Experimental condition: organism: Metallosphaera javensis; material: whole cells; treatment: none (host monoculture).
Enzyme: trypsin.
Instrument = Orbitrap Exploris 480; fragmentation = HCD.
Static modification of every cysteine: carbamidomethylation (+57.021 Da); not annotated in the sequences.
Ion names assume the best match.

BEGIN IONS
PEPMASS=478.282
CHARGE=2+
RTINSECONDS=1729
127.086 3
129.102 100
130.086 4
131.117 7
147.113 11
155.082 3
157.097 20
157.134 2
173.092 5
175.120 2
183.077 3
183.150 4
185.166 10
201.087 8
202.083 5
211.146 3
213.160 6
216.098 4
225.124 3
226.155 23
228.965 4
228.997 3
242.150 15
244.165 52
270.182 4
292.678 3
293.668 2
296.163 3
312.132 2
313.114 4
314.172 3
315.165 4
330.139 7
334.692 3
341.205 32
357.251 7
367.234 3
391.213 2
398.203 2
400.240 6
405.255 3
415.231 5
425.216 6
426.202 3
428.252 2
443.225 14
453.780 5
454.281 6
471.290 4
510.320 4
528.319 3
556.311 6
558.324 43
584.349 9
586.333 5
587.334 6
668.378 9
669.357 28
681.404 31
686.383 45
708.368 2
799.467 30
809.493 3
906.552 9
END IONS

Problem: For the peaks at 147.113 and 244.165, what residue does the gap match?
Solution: They sit 97.052 apart, and that matches proline (P) (residue mass 97.053).

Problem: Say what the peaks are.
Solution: 147.11 (y1 +K) | 244.17 (y2 +P) | 357.25 (y3 +L) | 471.29 (y4 +N) | 558.32 (y5 +S) | 686.38 (y6 +Q) | 799.47 (y7 +I) | 400.24 (y7^2+) | 157.10 (b2 +GV) | 270.18 (b3 +I) | 130.09 (y1-17) | 226.16 (y2-18) | 668.38 (y6-18) | 669.36 (y6-17) | 334.69 (y6-18^2+) | 129.10 (a2) | 185.17 (internal VI-28) | 202.08 (internal SN) | 213.16 (internal VI) | 216.10 (internal QS) | 242.15 (internal IQ) | 312.13 (internal QSN-18) | 315.17 (internal SNL) | 330.14 (internal QSN) | 428.25 (internal VIQS) | 443.23 (internal IQSN)

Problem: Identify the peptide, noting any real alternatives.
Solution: {"GVIQSNLPK": "99%"}
Probable co-eluting peptide: EAIVLPKPPSKPR (3+, m/z 477.96): 175.12 (y1) | 201.09 (b2) | 314.17 (b3) | 584.35 (y5) | 681.40 (y6) | 809.49 (y7) | 906.55 (y8)